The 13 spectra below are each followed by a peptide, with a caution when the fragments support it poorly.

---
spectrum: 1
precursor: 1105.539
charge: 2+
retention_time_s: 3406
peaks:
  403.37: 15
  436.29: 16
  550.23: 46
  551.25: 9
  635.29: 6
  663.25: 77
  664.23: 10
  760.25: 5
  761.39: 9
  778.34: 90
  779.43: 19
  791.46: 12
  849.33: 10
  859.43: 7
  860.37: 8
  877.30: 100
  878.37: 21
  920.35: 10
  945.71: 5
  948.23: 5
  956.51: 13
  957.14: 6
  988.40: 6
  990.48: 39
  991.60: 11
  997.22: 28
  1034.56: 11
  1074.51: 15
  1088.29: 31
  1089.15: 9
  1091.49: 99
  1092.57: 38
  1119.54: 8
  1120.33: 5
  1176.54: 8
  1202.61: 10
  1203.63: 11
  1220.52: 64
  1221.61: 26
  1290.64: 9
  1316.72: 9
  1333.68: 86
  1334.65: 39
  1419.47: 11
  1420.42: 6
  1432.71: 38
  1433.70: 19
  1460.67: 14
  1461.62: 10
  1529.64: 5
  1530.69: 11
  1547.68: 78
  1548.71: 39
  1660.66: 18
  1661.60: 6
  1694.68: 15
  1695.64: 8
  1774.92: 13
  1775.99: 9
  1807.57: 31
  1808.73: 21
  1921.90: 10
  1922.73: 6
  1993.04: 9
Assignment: unidentified

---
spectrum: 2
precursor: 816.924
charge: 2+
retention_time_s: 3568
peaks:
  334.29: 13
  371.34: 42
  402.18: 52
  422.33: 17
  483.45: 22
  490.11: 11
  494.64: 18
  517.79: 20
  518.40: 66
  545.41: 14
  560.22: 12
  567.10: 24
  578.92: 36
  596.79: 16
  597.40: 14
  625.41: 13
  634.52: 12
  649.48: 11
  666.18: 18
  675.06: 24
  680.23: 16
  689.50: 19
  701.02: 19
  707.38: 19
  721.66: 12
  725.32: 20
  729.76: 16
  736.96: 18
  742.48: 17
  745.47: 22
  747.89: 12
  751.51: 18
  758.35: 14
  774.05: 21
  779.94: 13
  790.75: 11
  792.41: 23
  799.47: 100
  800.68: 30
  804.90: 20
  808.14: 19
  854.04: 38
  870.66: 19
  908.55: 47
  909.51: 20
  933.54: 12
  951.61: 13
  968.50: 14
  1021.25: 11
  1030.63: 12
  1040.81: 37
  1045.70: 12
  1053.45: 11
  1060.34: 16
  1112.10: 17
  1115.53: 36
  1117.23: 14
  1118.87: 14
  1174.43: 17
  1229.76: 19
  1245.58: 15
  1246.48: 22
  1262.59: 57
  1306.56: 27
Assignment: NPDAITIQN(deam)FFPVR (low, 60%); else NPDAITIQ(deam)NFFPVR (very low, 35%)
Peak annotations, assuming the first: 518.40 [y4], 1262.59 [b11], 908.55 [y7], 371.34 [y3], 1115.53 [b10], 1306.56 [y11], 909.51 [y7+i], 725.32 [b7], 707.38 [b7-H2O], 808.14 [precursor-H2O^2], 1245.58 [b11-NH3], 968.50 [b9]

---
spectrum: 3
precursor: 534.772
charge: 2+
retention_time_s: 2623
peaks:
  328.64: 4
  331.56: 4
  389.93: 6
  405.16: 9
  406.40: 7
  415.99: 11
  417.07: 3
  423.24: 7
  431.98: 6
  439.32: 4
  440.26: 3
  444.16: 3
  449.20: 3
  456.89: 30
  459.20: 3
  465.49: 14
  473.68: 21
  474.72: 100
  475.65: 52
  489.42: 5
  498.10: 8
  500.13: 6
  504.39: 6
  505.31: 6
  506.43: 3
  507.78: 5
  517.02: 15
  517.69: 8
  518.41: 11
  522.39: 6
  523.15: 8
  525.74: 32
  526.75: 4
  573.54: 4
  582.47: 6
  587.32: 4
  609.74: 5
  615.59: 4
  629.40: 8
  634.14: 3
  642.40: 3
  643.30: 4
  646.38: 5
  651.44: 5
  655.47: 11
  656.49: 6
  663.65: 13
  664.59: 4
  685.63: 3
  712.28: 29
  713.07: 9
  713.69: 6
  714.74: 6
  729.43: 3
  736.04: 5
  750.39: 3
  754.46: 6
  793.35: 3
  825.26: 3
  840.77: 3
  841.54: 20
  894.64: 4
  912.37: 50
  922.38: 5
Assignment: GVASW(diox)LFEK (high, 90%)
Stretches of unproven order: G1-V2, W5-L6
Peak annotations: 912.37 [y7], 525.74 [precursor-H2O^2], 456.89 [y7^2], 841.54 [y6], 518.41 [y4-H2O], 405.16 [y3-H2O], 423.24 [y3], 754.46 [y5], 922.38 [b8], 646.38 [b6], 793.35 [b7]

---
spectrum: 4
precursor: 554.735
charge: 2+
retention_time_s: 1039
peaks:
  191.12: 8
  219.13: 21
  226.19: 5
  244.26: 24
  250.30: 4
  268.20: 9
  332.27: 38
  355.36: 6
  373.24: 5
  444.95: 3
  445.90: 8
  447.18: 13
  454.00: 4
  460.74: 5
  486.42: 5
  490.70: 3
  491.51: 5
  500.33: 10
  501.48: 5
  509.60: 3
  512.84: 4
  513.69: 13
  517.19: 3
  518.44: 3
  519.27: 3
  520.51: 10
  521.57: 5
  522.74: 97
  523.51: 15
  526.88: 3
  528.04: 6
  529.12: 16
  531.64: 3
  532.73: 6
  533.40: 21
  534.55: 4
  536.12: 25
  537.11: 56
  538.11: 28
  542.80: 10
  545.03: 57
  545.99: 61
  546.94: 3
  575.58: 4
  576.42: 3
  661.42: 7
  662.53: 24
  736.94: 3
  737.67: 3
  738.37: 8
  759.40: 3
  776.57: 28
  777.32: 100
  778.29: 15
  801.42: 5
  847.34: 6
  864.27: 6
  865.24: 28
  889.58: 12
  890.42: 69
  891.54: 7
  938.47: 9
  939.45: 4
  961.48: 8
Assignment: M(ox)ALDQ(deam)C(cam)EPK (very high, 99%)
Stretches of unproven order: P8-K9
Peak annotations: 777.32 [y6], 890.42 [y7], 545.99 [precursor-H2O^2], 332.27 [b3], 865.24 [b7], 244.26 [y2], 662.53 [y5], 533.40 [y4], 219.13 [b2], 778.29 [y6+i], 447.18 [b4], 191.12 [a2], 961.48 [y8], 891.54 [y7+i], 847.34 [b7-H2O], 226.19 [y2-H2O], 373.24 [y3], 534.55 [y4+i], 759.40 [y6-H2O]

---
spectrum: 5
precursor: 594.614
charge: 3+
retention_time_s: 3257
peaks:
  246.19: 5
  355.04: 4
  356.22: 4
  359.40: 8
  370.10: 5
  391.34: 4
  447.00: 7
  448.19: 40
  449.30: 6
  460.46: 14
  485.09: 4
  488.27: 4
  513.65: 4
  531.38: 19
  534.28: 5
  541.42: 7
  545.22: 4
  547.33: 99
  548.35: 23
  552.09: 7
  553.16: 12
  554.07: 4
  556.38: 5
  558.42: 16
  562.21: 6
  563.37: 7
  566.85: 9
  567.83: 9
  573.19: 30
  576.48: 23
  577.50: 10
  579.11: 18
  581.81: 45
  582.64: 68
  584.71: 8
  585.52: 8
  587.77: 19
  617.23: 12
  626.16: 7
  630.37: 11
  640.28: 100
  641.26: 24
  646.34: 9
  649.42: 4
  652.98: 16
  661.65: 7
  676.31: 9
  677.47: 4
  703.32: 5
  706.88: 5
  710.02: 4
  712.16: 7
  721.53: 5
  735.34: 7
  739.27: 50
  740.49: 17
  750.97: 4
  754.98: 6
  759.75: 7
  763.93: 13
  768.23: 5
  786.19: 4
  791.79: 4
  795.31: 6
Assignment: (fo)-LNGGDWC(cam)GTYVATIAR (high, 85%)
From protein: Uncharacterized protein (BN1708_006741, A0A0G4KN56)
Stretches of unproven order: L1-N2, C7-G8, T9-Y10, A15-R16
Peak annotations: 448.19 [y8^2], 531.38 [y5], 652.98 [b12-H2O^2], 460.46 [y4], 763.93 [y14^2], 630.37 [y6], 359.40 [y3], 735.34 [y13^2], 706.88 [y12^2], 246.19 [y2], 556.38 [y10^2], 370.10 [b4], 649.42 [y11^2], 485.09 [b5]

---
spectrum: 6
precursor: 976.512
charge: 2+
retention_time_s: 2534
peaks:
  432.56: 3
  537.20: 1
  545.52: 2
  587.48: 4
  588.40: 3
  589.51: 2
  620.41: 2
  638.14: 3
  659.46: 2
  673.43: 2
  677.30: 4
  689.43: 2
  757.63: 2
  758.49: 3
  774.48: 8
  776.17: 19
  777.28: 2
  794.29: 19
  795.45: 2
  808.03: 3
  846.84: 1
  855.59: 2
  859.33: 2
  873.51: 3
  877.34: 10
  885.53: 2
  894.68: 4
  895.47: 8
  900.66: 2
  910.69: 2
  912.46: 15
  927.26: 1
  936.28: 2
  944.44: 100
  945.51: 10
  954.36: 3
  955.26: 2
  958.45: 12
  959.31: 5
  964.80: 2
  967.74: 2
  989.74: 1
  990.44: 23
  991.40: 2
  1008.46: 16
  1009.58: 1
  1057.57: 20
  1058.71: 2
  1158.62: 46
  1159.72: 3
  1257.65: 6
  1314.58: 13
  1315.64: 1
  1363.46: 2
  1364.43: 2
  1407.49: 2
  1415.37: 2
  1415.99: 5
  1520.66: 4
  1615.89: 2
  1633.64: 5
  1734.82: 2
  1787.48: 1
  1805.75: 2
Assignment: SSYQATGVTLPC(pam)GAIITAK (moderate, 75%)
Peak annotations: 944.44 [y9], 1158.62 [y11], 990.44 [b10-H2O], 1057.57 [y10], 794.29 [b8], 776.17 [b8-H2O], 1008.46 [b10], 1314.58 [y13], 877.34 [b9-H2O], 945.51 [y9+i], 895.47 [b9], 1257.65 [y12], 1633.64 [b16], 1520.66 [b15], 677.30 [b7-H2O], 1159.72 [y11+i], 638.14 [b6], 808.03 [y16^2], 1407.49 [b14], 1805.75 [b18], 1734.82 [b17], 673.43 [y7], 795.45 [b8+i], 1058.71 [y10+i], 537.20 [b5], 1315.64 [y13+i], 1009.58 [b10+i]

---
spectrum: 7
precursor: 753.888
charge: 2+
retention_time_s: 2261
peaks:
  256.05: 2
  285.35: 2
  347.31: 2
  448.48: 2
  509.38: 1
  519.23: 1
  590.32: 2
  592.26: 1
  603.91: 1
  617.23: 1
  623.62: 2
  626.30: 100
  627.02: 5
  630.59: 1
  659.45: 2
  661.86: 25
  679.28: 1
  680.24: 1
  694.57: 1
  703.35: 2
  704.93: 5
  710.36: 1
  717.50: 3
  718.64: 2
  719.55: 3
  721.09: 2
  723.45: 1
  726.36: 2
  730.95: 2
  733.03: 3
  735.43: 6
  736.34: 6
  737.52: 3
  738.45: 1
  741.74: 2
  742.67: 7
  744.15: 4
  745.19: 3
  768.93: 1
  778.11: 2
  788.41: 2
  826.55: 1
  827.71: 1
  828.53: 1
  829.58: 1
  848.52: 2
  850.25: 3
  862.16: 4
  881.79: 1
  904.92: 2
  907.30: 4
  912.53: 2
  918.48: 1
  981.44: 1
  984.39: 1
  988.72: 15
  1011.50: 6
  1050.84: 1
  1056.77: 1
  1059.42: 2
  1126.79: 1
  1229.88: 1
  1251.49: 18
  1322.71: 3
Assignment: ALAPE(me)YEEAATSLK (high, 85%)
Stretches of unproven order: A1-L2, P4-E5, T11-K14
Peak annotations: 626.30 [y11^2], 661.86 [y12^2], 1251.49 [y11], 988.72 [b9], 1011.50 [y9], 719.55 [y7], 1322.71 [y12], 848.52 [y8], 448.48 [y4], 590.32 [y6], 256.05 [b3]

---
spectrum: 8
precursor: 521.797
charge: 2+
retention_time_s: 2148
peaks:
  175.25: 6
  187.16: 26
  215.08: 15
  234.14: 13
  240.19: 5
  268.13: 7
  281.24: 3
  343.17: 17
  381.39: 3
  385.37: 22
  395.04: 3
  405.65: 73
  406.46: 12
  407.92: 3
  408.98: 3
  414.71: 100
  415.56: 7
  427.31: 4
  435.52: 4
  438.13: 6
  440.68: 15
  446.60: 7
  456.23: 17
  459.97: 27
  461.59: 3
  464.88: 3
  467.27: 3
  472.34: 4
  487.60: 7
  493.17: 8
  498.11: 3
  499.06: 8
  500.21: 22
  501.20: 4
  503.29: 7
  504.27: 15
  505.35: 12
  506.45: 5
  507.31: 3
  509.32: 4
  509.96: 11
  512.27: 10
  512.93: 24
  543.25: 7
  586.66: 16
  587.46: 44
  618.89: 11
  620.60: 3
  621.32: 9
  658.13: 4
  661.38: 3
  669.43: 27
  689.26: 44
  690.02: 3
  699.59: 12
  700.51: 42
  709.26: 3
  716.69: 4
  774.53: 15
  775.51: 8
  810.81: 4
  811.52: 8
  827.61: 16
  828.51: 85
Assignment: TIQISN(deam)PLR (very high, 99%)
Stretches of unproven order: T1-I2, P7-L8
Peak annotations: 414.71 [y7^2], 828.51 [y7], 587.46 [y5], 700.51 [y6], 187.16 [a2], 512.93 [precursor-H2O^2], 385.37 [y3], 500.21 [y4], 456.23 [b4], 343.17 [b3], 215.08 [b2], 811.52 [y7-NH3], 543.25 [b5], 175.25 [y1], 501.20 [y4+i]

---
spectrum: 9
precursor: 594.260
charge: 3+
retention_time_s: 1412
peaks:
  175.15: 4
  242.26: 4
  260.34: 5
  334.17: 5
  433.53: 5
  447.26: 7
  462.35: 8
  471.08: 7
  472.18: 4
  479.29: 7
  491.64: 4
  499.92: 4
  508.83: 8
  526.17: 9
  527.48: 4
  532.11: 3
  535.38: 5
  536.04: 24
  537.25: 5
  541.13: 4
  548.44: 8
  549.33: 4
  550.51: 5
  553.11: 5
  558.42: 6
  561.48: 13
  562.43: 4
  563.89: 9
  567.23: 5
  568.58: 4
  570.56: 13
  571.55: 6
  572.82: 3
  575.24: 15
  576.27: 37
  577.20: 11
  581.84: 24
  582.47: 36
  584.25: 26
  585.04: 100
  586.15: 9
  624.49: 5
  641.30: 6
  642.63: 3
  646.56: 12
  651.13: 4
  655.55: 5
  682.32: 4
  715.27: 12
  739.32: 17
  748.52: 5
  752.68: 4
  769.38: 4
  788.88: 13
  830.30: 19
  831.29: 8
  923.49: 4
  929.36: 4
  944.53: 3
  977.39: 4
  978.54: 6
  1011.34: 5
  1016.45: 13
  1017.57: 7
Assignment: GEVNAGLQ(deam)DSGTTADGC(cam)K (low, 45%); else GEVN(deam)AGLQDSGTTADGC(cam)K (very low, 20%)
Peak annotations, assuming the first: 739.32 [y15-H2O^2], 570.56 [y11^2], 788.88 [y16-H2O^2], 471.08 [b5], 479.29 [y4], 641.30 [b7], 748.52 [y15^2], 651.13 [y6]

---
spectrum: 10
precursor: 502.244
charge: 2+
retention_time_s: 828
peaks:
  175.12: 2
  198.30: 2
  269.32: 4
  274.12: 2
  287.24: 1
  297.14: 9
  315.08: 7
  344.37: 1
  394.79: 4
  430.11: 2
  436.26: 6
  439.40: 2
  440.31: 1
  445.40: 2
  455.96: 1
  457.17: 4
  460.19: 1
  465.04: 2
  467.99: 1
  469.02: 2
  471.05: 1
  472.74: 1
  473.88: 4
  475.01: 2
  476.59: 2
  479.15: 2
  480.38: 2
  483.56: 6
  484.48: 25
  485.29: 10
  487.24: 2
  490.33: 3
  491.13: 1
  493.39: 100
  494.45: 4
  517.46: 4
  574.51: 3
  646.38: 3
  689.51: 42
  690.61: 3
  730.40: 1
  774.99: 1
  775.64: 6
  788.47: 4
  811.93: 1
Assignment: GGTVN(deam)GGGEVR (very high, 99%)
Stretches of unproven order: G7-E9, V10-R11
Peak annotations: 493.39 [precursor-H2O^2], 689.51 [y7], 297.14 [b4-H2O], 315.08 [b4], 788.47 [y8], 394.79 [y8^2], 517.46 [y5], 473.88 [y10^2], 690.61 [y7+i], 574.51 [y6], 445.40 [y9^2], 274.12 [y2], 487.24 [b6]

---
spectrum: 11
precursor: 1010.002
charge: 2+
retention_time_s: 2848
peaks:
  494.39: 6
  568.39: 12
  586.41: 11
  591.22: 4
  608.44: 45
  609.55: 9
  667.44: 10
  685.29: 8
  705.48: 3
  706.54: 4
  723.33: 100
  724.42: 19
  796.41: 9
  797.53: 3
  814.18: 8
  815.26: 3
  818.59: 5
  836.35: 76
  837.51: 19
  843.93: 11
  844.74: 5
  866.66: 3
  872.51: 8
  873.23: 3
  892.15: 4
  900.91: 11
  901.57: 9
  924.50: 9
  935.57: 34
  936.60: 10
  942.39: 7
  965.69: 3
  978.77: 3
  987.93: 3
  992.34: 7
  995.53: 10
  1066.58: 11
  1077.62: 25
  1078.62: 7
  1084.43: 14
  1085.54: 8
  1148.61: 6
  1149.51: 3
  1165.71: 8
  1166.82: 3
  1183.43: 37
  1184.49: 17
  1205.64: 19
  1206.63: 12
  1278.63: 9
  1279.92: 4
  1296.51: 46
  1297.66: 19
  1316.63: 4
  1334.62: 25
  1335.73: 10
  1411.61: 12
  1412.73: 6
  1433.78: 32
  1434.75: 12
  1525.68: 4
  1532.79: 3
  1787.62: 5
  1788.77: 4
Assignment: FAGGPGVVEGAAAVIN(deam)NFDGR (high, 85%); else FAGGPGVVEGAAAVINN(deam)FDGR (very low, 15%)
Stretches of unproven order: F1-A2, P5-G6, F18-R21
Peak annotations, assuming the first: 723.33 [y6], 836.35 [y7], 1296.51 [b15], 608.44 [y5], 1183.43 [b14], 935.57 [y8], 1433.78 [y14], 1077.62 [y10], 1334.62 [y13], 724.42 [y6+i], 1205.64 [y12], 837.51 [y7+i], 1297.66 [b15+i], 1184.49 [b14+i], 1084.43 [b13], 1206.63 [y12+i], 568.39 [b7-H2O], 1434.75 [y14+i], 1411.61 [b16], 586.41 [b7], 1066.58 [b13-H2O], 843.93 [y17^2], 900.91 [y19^2], 1335.73 [y13+i], 936.60 [y8+i], 995.53 [b12-H2O], 667.44 [b8-H2O], 796.41 [b9-H2O], 924.50 [b11-H2O], 609.55 [y5+i], 1278.63 [b15-H2O], 1165.71 [b14-H2O], 1085.54 [b13+i], 685.29 [b8], 872.51 [y18^2], 1078.62 [y10+i], 942.39 [b11], 494.39 [y4], 1412.73 [b16+i], 1148.61 [y11], 818.59 [y7-H2O], 591.22 [y5-NH3], 892.15 [y19-H2O^2], 1316.63 [y13-H2O], 1525.68 [b17], 705.48 [y6-H2O], 1166.82 [b14-H2O+i], 1149.51 [y11+i], 1532.79 [y15], 797.53 [b9-H2O+i]

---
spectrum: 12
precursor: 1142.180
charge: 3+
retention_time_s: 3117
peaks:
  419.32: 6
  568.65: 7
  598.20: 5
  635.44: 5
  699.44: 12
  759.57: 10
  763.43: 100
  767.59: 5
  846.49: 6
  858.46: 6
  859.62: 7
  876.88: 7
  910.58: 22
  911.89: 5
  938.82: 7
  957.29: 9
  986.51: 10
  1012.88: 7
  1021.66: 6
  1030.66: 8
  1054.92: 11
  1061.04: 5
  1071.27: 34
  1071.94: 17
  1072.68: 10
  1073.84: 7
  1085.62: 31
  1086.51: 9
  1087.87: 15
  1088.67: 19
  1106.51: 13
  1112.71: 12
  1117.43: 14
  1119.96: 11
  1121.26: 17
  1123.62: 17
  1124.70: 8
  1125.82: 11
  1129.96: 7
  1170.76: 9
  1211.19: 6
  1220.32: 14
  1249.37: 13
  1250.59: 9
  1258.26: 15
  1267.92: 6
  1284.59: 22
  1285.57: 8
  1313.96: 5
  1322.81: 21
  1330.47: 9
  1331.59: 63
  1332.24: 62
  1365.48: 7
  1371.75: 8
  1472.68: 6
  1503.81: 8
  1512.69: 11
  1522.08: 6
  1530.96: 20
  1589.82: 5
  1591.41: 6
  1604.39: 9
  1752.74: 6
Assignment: FDRPGGEVQVAQSW(diox)YC(cam)FDDPQFPSTIM(ox)AK (high, 85%)
From protein: AA1-like domain-containing protein (BN1708_007428, A0A0G4M056)
Stretches of unproven order: F1-D2, P4-E7, A11-Q12, P20-Q21, P23-I26, A28-K29
Peak annotations: 763.43 [y7], 1331.59 [b22^2], 1071.27 [y17^2], 1085.62 [b10], 910.58 [y8], 1284.59 [b12], 1322.81 [b22-H2O^2], 1530.96 [b26^2], 1258.26 [b21^2], 1220.32 [y20^2], 1512.69 [y13], 1054.92 [y27^3], 759.57 [b7], 986.51 [b9], 1604.39 [b27^2], 1086.51 [b10+i], 1170.76 [y19^2], 957.29 [b16^2], 1285.57 [b12+i], 1371.75 [b13], 1030.66 [b17^2], 1503.81 [y26^2], 876.88 [b15^2], 568.65 [y10^2], 1365.48 [y12], 858.46 [b8], 419.32 [b3], 1752.74 [b15], 1211.19 [y20-H2O^2], 1589.82 [b14]

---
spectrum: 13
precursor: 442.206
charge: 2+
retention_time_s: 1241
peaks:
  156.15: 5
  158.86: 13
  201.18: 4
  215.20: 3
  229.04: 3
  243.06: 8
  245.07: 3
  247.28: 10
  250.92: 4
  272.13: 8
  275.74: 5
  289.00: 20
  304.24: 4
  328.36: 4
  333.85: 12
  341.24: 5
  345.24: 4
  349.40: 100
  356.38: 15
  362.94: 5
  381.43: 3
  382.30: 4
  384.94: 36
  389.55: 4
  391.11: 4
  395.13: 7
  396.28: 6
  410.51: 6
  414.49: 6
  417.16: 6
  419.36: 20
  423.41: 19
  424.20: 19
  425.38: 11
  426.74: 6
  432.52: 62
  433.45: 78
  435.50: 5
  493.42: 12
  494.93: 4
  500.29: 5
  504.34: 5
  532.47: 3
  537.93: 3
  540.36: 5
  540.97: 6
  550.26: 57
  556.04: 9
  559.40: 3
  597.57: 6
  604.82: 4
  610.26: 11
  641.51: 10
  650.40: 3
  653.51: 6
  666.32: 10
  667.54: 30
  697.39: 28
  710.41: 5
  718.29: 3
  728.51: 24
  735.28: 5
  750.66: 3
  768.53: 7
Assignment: DAFGHLSH (very high, 99%)
Stretches of unproven order: none
Peak annotations: 349.40 [y6^2], 433.45 [precursor-H2O^2], 550.26 [y5], 384.94 [y7^2], 697.39 [y6], 728.51 [b7], 356.38 [y3], 493.42 [y4], 247.28 [y4^2], 641.51 [b6], 243.06 [y2], 768.53 [y7], 710.41 [b7-H2O], 156.15 [y1], 391.11 [b4]

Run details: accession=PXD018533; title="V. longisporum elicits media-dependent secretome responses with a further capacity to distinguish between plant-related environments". The biological source of the sample is Verticillium longisporum. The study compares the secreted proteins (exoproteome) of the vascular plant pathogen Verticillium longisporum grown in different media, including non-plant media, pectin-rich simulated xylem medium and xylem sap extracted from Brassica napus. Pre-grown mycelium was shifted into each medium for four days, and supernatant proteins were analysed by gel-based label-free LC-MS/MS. Proteins were digested with trypsin. Peptides were fragmented with CID and the spectra were recorded on LTQ Orbitrap Velos. Fragments were measured at unit resolution, so match them within 0.5 m/z.